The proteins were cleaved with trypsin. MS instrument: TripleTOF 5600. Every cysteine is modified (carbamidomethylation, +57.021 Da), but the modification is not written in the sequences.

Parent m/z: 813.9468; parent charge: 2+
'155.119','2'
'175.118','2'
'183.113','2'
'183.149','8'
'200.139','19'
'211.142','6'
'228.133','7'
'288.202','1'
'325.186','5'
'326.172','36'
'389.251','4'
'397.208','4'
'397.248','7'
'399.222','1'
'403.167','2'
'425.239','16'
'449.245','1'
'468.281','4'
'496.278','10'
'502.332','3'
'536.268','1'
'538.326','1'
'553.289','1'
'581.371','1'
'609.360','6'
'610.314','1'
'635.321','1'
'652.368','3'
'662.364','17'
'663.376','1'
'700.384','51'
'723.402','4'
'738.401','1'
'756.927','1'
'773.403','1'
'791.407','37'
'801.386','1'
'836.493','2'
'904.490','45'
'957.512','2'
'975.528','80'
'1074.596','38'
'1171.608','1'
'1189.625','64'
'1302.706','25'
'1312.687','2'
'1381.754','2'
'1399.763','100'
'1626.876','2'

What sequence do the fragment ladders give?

Precursor at m/z 813.9468 and 2+, hence neutral mass 1625.879 Da.

The y ions, taken from the C-terminus, build up from water plus a proton (19.018):
y1 175.118: +156.100 = R
y2 288.202: +113.084 = L/I
y3 389.251: +101.049 = T
y4 502.332: +113.081 = L/I
y5 662.364: +160.032 = C(+57.02)
y6 791.407: +129.043 = E
y7 904.490: +113.083 = L/I
y8 975.528: +71.038 = A
y9 1074.596: +99.068 = V
y10 1189.625: +115.029 = D
y11 1302.706: +113.081 = L/I
y12 1399.763: +97.057 = P
From the last y ion to the whole peptide (MH+): 227.12 = possibly A + R, or L/I + N, or Q + V

b-ion series, N-terminus onward, starting at 1.007 (a proton):
b2 228.133: +227.126 = possibly A + R, or L/I + N, or Q + V
b3 325.186: +97.053 = P
b5 553.289: +228.103 = possibly D + L/I, or E + V, or M + P, or N + N
b6 652.368: +99.079 = V
b7 723.402: +71.034 = A
b8 836.493: +113.091 = L/I

Result: [gap 227.126]PLDVALECLTLR, incomplete where a mass is shown. I and L are not distinguished.

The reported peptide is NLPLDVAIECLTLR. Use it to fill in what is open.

NL weighs 227.127, for the gap of 227.126.
Whole peptide: calculated 1625.881 Da, measured 1625.879.

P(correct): 99%
Assignments:
  175.118 y1
  183.149 internal LP-CO
  200.139 a2
  211.142 internal LP
  228.133 b2
  288.202 y2
  325.186 b3
  326.172 internal PLD
  389.251 y3
  399.222 internal LDVA
  425.239 internal PLDV
  496.278 internal PLDVA
  502.332 y4
  536.268 b5-NH3
  553.289 b5
  609.360 internal PLDVAI
  652.368 b6
  662.364 y5
  700.384 y12^2
  723.402 b7
  756.927 y13^2
  773.403 y6-H2O
  791.407 y6
  836.493 b8
  904.490 y7
  957.512 y8-H2O
  975.528 y8
  1074.596 y9
  1171.608 y10-H2O
  1189.625 y10
  1302.706 y11
  1381.754 y12-H2O
  1399.763 y12
  1626.876 parent